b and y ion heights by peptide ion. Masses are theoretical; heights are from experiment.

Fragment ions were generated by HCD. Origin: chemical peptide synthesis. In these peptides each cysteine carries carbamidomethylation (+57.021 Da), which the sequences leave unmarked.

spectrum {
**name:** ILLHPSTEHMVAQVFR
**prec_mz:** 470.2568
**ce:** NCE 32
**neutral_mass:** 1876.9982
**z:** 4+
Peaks
175.119  1576 y1
227.175  1416 b2
322.187  1723 y2
343.522  126 b9(3+)
421.256  1902 y3
467.903  222 y12(3+)
477.318  443 b4
494.263  1363 y8(2+)
513.589  1660 y13(3+)
514.780  1301 b9(2+)
549.314  1937 y4
551.284  257 y14(3+)
558.785  211 y9(2+)
580.300  638 b10(2+)
588.979  615 y15(3+)
609.308  986 y10(2+)
620.352  6708 y5
629.834  357 b11(2+)
652.824  1354 y11(2+)
665.353  432 b12(2+)
701.351  9999 y12(2+)
719.420  5039 y6
769.880  587 y13(2+)
850.460  3159 y7
852.451  550 b15(2+)
891.493  787 b8
987.519  1207 y8
1028.552  156 b9
1116.562  299 y9
1217.609  201 y10
1304.642  324 y11
}

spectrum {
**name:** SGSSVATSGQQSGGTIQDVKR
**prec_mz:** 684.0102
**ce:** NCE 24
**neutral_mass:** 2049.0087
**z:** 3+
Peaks
145.061  70 b2
175.119  111 y1
232.093  207 b3
303.214  78 y2
319.125  901 b4
402.282  135 y3
418.193  887 b5
487.275  81 y9(2+)
489.230  392 b6
517.309  90 y4
530.791  179 y10(2+)
590.278  169 b7
594.820  175 y11(2+)
645.368  207 y5
658.849  207 y12(2+)
677.310  76 b8
687.360  1432 y13(2+)
730.876  2507 y14(2+)
758.452  72 y6
781.400  5039 y15(2+)
816.919  9999 y16(2+)
866.453  1972 y17(2+)
909.969  624 y18(2+)
916.521  81 y8
973.543  197 y9
981.996  92 y20(2+)
1060.575  228 y10
1188.633  91 y11
}

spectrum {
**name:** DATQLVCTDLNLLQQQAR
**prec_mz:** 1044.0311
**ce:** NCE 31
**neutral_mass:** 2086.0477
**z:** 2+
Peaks
175.119  1395 y1
187.071  1813 b2
246.156  1246 y2
288.119  1683 b3
374.215  1534 y3
416.178  3244 b4
502.273  3281 y4
529.262  5234 b5
628.330  1628 b6
630.332  4187 y5
743.416  3474 y6
788.361  238 b7
856.500  2148 y7
889.408  147 b8
970.543  2929 y8
1004.435  199 b9
1083.627  2888 y9
1117.519  137 b10
1198.654  2544 y10
1231.562  102 b11
1299.702  3276 y11
1344.646  427 b12
1459.732  9999 y12
1558.801  4655 y13
1671.885  1203 y14
1799.943  111 y15
}

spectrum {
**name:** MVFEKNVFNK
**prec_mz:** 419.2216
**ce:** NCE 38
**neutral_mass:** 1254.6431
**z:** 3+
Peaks
147.113  9882 y1
231.116  3005 b2
261.156  9999 y2
375.219  1011 y6(2+)
408.224  8481 y3
507.293  3230 y4
621.336  5620 y5
749.430  3230 y6
878.473  1953 y7
}

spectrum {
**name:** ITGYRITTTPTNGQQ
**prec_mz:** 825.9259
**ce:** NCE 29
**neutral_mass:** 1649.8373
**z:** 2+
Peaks
147.076  5078 y1
215.139  568 b2
275.135  610 y2
332.156  740 y3
446.199  516 y4
547.247  245 y5
591.325  941 b5
644.300  7416 y6
688.862  1096 b13(2+)
704.409  1020 b6
745.348  1055 y7
752.891  366 b14(2+)
805.457  1313 b7
846.395  268 y8
906.504  1684 b8
1007.552  9999 b9
1205.652  2197 b11
1319.695  2076 b12
1376.717  1487 b13
1436.713  579 y13
1504.775  1496 b14
}